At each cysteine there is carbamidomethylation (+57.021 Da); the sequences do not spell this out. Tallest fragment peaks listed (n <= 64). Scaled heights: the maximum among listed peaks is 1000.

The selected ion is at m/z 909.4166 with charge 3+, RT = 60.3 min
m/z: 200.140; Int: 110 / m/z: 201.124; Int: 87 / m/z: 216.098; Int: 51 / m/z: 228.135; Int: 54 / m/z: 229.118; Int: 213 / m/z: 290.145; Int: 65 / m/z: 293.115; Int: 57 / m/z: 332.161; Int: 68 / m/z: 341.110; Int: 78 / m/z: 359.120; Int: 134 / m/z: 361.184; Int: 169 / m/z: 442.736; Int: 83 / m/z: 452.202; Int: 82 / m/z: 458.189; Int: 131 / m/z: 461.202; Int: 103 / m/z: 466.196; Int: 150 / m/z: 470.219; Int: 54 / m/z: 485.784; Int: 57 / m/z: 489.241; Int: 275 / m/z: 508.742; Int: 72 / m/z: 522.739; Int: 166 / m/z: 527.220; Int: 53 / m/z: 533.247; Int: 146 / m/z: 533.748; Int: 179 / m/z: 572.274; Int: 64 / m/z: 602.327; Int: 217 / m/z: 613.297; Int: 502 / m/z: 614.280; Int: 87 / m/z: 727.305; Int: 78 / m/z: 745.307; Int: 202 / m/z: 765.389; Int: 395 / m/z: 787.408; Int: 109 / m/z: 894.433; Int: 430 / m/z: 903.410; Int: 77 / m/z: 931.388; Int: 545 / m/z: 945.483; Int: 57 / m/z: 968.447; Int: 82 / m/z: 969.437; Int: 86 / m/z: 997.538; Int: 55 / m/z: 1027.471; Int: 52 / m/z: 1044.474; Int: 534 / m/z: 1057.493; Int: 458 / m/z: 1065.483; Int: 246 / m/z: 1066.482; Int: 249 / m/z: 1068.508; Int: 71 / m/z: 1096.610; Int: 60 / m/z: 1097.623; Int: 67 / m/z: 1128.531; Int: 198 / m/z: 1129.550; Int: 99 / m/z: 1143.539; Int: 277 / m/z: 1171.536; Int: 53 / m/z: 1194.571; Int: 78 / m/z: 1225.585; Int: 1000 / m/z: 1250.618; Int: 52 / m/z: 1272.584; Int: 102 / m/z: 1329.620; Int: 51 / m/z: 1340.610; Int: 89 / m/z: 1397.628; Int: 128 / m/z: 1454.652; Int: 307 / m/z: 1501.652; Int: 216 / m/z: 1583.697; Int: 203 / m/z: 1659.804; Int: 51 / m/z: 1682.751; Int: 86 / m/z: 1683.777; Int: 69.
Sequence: FAHNGSMWIVEGGDPAYEYIQADR (0.99)
Modifications: none
Monoisotopic mass: 2725.2231 Da
Bonds covered: 17 of 23
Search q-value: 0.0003
Species: Psylliodes chrysocephalus
Measured neutral mass: 2725.228 Da
Labelled peaks: 201.12 = VE-CO internal, 229.12 = VE internal, 290.15 = y2, 293.12 = YE internal, 332.16 = PAY internal, 359.12 = EGGD internal, 361.18 = y3, 452.20 = b4-H2O, 461.20 = PAYE internal, 466.20 = b8 2+, 470.22 = b4, 489.24 = y4, 522.74 = b9 2+, 572.27 = b10 2+, 602.33 = y5, 613.30 = y10 2+, 727.31 = b7-H2O, 745.31 = b7, 765.39 = y6, 894.43 = y7, 903.41 = precursor-H2O 3+, 931.39 = b8, 1044.47 = b9, 1057.49 = y8, 1128.53 = y9, 1143.54 = b10, 1225.59 = y10, 1272.58 = b11, 1340.61 = y11, 1397.63 = y12, 1454.65 = y13, 1501.65 = b14, 1583.70 = y14, 1682.75 = y15

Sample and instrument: In terms of species, the sample is from Psylliodes chrysocephalus. Conditions of this sample: material: whole body, adult females (pool of 4). The protease used was trypsin. Instrument = Q Exactive; fragmentation = HCD.